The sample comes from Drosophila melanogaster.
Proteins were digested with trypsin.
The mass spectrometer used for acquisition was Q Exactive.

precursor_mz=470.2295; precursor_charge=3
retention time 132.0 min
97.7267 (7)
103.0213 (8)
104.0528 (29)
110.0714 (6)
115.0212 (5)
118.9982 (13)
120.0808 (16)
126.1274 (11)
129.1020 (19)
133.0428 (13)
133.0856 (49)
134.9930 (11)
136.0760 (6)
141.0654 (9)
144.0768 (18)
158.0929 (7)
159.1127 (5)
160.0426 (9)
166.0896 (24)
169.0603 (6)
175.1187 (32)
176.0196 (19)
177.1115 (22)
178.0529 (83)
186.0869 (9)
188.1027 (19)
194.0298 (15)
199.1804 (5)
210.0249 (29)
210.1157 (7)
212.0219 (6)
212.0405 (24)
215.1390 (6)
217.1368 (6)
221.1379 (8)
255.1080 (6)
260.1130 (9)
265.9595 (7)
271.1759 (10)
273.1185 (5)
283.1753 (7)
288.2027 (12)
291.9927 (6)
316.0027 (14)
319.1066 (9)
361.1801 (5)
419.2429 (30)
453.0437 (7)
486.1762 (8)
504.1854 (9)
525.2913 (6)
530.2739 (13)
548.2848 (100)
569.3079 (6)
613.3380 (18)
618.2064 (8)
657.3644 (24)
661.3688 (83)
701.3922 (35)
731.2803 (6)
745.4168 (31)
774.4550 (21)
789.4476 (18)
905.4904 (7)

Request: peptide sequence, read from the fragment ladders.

The 3+ precursor ion, m/z 470.2295, has neutral mass 1407.667 Da.

y ladder as read from the C-terminus, with water plus a proton (19.018) as the base:
y1 175.1187: +156.1009 = R
y2 288.2027: +113.0840 = L/I
y3 419.2429: +131.0402 = M
y4 548.2848: +129.0419 = E
y5 661.3688: +113.0840 = L/I
y6 774.4550: +113.0862 = L/I
y7 905.4904: +131.0354 = M
Subtracting the last y ion from MH+: 503.18 = a gap, left open

b series, reading in from the N-terminus, initial value a proton (1.007):
b2 186.0869: +185.0796 = maybe A + N, or G + Q; order not shown
b3 273.1185: +87.0316 = S
b5 504.1854: +231.0669 = maybe A + C(+57.02); order not shown

Combined: [185.0796]S[231.0669]MLLEMLR. These steps give only the mass of each gap. L = Leu or Ile.

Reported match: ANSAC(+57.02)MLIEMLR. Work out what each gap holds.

185.0796: AN, 185.080 by calculation
231.0669: AC(+57.02), 231.068 by calculation
Its calculated mass is 1407.667 Da, and the precursor gives 1407.667.

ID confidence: 99%
Annotation: 548.2848 is y4, 661.3688 is y5, 175.1187 is y1, 419.2429 is y3, 104.0528 is imm(M), 774.4550 is y6, 133.0428 is imm(C(cam)), 530.2739 is y4-H2O, 288.2027 is y2, 271.1759 is y2-NH3, 504.1854 is b5, 186.0869 is b2, 319.1066 is int SAC(+57.02), 486.1762 is b5-H2O, 158.0929 is a2, 905.4904 is y7, 255.1080 is b3-H2O, 169.0603 is b2-NH3, 731.2803 is b7-NH3, 273.1185 is b3